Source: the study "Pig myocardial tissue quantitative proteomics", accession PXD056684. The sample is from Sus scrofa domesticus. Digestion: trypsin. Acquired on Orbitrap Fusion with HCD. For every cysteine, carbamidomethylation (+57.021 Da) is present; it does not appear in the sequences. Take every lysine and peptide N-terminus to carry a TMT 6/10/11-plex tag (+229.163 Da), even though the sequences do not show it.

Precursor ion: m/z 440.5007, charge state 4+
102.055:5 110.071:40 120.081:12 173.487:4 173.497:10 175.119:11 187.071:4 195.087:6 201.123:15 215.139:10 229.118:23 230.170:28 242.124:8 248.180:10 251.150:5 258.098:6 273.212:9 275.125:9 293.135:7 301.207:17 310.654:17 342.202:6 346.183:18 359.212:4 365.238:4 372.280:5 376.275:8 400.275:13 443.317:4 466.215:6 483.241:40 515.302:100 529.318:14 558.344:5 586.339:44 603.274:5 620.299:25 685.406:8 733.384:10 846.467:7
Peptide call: AVDAVVELIHHGNR (0.99)
Mods: only the fixed ones
Chemical formula: C74[13C]4H128N23[15N]O22
Error: -0.1 ppm
Matched intensity: 84%
Bond coverage: 11 of 13
Precursor neutral mass: 1757.974 Da
Identified fragments: {"E immonium": 102.06, "H immonium": 110.07, "y1": 175.12, "int DA": 187.07, "int HG": 195.09, "int VE-CO": 201.12, "int VE": 229.12, "whole tag": 230.17, "y4^2": 242.12, "int IH": 251.15, "a1": 273.21, "int HH": 275.13, "b1": 301.21, "y5^2": 310.65, "int VEL": 342.20, "y3": 346.18, "a2": 372.28, "b2": 400.28, "y4-NH3": 466.22, "y4": 483.24, "b3": 515.30, "a4": 558.34, "b4": 586.34, "y5-NH3": 603.27, "y5": 620.30, "b5": 685.41, "y6": 733.38, "y7": 846.47}